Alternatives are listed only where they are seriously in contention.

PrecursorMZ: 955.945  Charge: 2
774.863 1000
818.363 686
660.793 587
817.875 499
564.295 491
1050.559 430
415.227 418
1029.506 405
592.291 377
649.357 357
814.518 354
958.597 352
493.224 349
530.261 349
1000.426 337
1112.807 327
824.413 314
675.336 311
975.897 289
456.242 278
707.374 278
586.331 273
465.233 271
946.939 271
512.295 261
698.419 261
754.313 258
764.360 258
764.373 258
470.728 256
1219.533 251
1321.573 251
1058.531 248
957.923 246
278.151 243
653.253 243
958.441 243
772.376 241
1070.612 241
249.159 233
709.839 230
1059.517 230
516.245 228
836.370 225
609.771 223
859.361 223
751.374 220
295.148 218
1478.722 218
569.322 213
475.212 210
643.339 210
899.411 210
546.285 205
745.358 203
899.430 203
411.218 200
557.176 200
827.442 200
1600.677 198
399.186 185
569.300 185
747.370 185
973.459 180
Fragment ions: a2 249.159; y2-NH3 295.148; a4 465.233; b4-H2O 475.212; b4 493.224; y4 512.295; b5 592.291; y9 2+ 609.771; y5 649.357; b6-H2O 675.336; y11 2+ 709.839; y6 764.373; y13 2+ 817.875; y14 2+ 899.411; prec-H2O 2+ 946.939; b8 1000.426; y8 1058.531
Top candidate: IYSEVTC[Carbamidomethyl]FFDHVTHR
Confidence in the match: 99%
Next best: none
Calculated monoisotopic mass: 1909.8781 Da
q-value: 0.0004
Taxon: Homo sapiens
Order not fixed by the main ion series: S3-E4, V12-R15

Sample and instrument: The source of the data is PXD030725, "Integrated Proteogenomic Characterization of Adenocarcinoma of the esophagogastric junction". Organism: Homo sapiens. Experimental condition: material: esophagogastric junction tissue. enzyme=trypsin. MS instrument: autoflex.